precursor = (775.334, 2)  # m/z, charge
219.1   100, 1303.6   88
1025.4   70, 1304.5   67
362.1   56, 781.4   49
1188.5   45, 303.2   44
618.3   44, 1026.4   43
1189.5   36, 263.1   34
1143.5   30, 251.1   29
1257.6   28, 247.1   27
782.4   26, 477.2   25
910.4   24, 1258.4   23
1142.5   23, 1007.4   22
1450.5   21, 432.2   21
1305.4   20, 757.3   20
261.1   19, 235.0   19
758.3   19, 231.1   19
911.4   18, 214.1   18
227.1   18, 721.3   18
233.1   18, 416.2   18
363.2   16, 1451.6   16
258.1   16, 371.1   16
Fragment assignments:
303.2: y3
432.2: y4
618.3: y5
781.4: y6
910.4: y7
1025.4: y8
1188.5: y9
1303.6: y10
1450.5: y11
247.1: b2
362.1: b3
1007.4: y8-H2O
219.1: a2
363.2: b3 iso1
782.4: y6 iso1
1026.4: y8 iso1
1189.5: y9 iso1
1451.6: y11 iso1
Candidate: VFDYS[Formyl]EYWEGAR
Conf.: strong, 90%
Modifications: formylation on S5; Chemical formula: C72H92N16O23; Calculated mass: 1548.6521 Da; Matched intensity: 59%; Bond coverage: 9 of 11; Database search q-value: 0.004; From protein: Pyruvate carboxylase, mitochondrial (PC, P11498); Location: 831-842; Neutral mass: 1548.653 Da; Order taken from the database: G10-R12

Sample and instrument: The material is from Homo sapiens. Proximity labeling with split TurboID in HEK293A cells co-transfected with NTD-RRP1B and CTD-PP1g, labeled with biotin for 4 h, to identify proteins near the RRP1B–PP1γ complex. Biotinylated proteins were affinity-purified and either digested on-bead or separated by SDS-PAGE. Recorded for this sample: strain: HEK293A; material: cells; genotype: co-transfected NTD-RRP1B and CTD-PP1g split TurboID; treatment: biotin labeling; time: 4 h biotin labeling; extract: streptavidin affinity purification, on-bead digestion. Cleavage enzyme: trypsin. Instrument: LTQ Orbitrap (fragmentation by HCD). Fragment tolerance: 0.5 m/z.